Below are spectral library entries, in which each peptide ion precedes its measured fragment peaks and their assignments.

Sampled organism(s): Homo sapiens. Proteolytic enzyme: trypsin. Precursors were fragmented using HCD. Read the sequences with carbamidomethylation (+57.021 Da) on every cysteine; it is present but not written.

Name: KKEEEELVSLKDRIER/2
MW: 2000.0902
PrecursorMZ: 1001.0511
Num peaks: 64
129.102 7
157.108 4 y1-H2O
175.119 37 y1
242.149 3
257.196 5 b2
304.160 4 y2
368.227 4 b3-H2O
386.239 5 b3
399.234 3 y3-H2O
417.244 11 y3
500.237 3
515.280 4 b4
556.318 8 y4-NH3
573.345 32 y4
614.872 4 y10^2+
644.323 7 b5
671.348 3 y5-NH3
679.392 9 y11^2+
688.374 3 y5
743.913 10 y12^2+
773.366 9 b6
799.435 5 y6-NH3
799.926 4 y13-NH3^2+
808.433 14 y13^2+
858.457 3 a7
860.485 3
863.945 3 y14-H2O^2+
864.444 4 y14-NH3^2+
872.955 11 y14^2+
886.448 7 b7
913.996 4 b15^2+
914.497 6 b15^2+ 13C
923.002 12
928.489 5 y15-NH3^2+
937.003 9 y15^2+
956.554 3
962.027 4
962.526 5
971.034 13
975.022 4
980.040 6
983.041 3
983.536 11
985.518 12 b8
992.045 56 precursor-H2O^2+
992.542 100 precursor-NH3^2+
998.574 3 y8-H2O
1016.580 7 y8
1072.557 3 b9
1098.624 6 y9-NH3
1115.648 4 y9
1185.632 5 b10
1211.705 5 y10-NH3
1228.739 4 y10
1340.760 3 y11-NH3
1357.774 3 y11
1410.741 4 b12-H2O
1428.753 18 b12
1469.814 3
1598.821 3 y13-NH3
1798.983 3 a15
1800.016 3
1826.979 16 b15
1844.985 5
Assignment confidence: confident

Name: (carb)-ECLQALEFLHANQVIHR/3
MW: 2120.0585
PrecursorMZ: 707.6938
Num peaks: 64
129.066 14
133.043 56 immonium C(cam)
136.076 23
145.061 16 a1
157.134 8 internal AL-CO
173.056 35 b1
175.119 33 y1
185.128 11 internal AL
190.082 13
242.077 27
242.150 14 internal LQ
243.134 16 internal LE
244.093 12
246.127 43 internal CL-CO
261.156 10
272.070 14
274.123 13 internal CL
290.081 15
296.161 7 internal ALE-H2O
305.091 8 a2
312.178 24 y2
313.187 19 internal LQA
314.171 18 internal ALE
316.060 11
327.167 11
333.086 74 b2
355.161 25
362.202 12
385.155 8
390.202 11 internal LEF
402.180 22 internal CLQ
425.202 11
425.262 26 y3
446.171 10 b3
461.241 9 internal ALEF
473.220 8 internal CLQA
487.767 50 y8^2+
524.330 13 y4
544.307 10 y9^2+
571.265 9
617.844 16 y10^2+
645.269 7 b5
670.328 10
673.362 7 y11-H2O^2+
682.367 19 y11^2+
738.908 20 y12^2+
766.432 52 y6
774.426 32 y13^2+
820.452 7
829.459 8
829.943 41 y14-NH3^2+
837.469 89 y7
838.952 10
868.397 11
886.411 12
895.006 8
895.500 14
957.514 9
974.528 100 y8
981.489 7
1087.613 33 y9
1234.683 27 y10
1363.722 15 y11
1364.727 15 y11 13C
Assignment confidence: confident

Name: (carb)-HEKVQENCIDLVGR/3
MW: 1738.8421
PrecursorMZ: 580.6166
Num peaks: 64
158.092 5 y1-NH3
175.119 17 y1
178.134 4
183.055 4
201.087 5
201.124 4 internal ID-CO
223.155 30
226.082 4 internal EN-H2O
229.118 5 internal ID
232.140 17 y2
241.081 6
244.093 4 internal EN
251.150 26
254.647 5
259.092 4
267.108 6
331.208 15 y3
355.126 3
407.203 4
407.687 5
419.202 10
437.215 13
444.292 25 y4
454.709 4 b7^2+
460.219 4
463.221 4
473.245 13
489.219 9
520.288 6
523.248 7
527.775 4
534.723 16 b8^2+
536.283 30
546.267 4
559.319 100 y5
570.805 6
665.324 21
667.354 5
672.405 33 y6
692.340 5
693.334 5
694.344 6
715.443 6
756.357 8
766.274 5
790.378 5
794.365 17
796.392 4
806.423 6
807.423 8
814.370 7
815.388 5
832.434 11 y7
890.431 5
906.469 5
907.468 31
908.473 64
911.565 6
936.384 6
946.478 7 y8
977.426 9
1021.550 11
1068.436 10 b8
1279.544 4 b10-NH3
Assignment confidence: fairly confident